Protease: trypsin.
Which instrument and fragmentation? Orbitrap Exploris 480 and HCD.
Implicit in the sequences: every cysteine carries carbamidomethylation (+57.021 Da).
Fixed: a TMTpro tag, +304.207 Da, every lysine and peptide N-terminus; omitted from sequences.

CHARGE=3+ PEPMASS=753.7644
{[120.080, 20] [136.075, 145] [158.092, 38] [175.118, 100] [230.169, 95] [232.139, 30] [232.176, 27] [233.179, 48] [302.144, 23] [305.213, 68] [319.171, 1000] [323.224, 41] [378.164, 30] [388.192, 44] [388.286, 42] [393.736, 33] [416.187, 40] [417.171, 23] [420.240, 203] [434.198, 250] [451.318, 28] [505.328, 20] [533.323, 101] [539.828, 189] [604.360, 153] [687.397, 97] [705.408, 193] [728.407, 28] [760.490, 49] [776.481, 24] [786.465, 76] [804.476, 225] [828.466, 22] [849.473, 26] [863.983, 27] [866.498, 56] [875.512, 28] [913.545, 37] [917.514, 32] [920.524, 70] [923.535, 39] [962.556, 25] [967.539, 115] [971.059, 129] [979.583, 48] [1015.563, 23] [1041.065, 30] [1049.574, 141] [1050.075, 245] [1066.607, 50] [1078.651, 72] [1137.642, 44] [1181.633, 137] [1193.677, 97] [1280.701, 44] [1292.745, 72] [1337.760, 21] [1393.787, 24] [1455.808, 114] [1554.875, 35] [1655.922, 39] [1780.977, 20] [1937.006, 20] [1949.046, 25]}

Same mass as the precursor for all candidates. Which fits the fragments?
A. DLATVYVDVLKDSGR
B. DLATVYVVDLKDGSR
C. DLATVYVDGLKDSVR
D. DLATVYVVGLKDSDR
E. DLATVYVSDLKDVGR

The answer is A. The matched b and y ions number 29 for A, 25 for B, 20 for C, 17 for D and 18 for E.

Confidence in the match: 99%
Labelled peaks: 175.118 y1+, 232.139 y2+, 319.171 y3+, 434.198 y4+, 866.498 y5+, 979.583 y6+, 1078.651 y7+, 539.828 y7++, 1193.677 y8+, 1292.745 y9+, 1455.808 y10+, 728.407 y10++, 1554.875 y11+, 1655.922 y12+, 828.466 y12++, 863.983 y13++, 920.524 y14++, 420.240 b1+, 533.323 b2+, 604.360 b3+, 705.408 b4+, 804.476 b5+, 967.539 b6+, 1066.607 b7+, 1181.633 b8+, 1280.701 b9+, 1393.787 b10+, 913.545 b11++, 971.059 b12++, 158.092 y1-NH3+, 302.144 y3-NH3+, 416.187 y4-H2O+, 417.171 y4-NH3+, 849.473 y5-NH3+, 962.556 y6-NH3+, 687.397 b4-H2O+, 786.465 b5-H2O+, 505.328 a2+, 776.481 a5+, 378.164 int(YVD), 760.490 int(DVLK), 136.075 Y immonium, 305.213 whole tag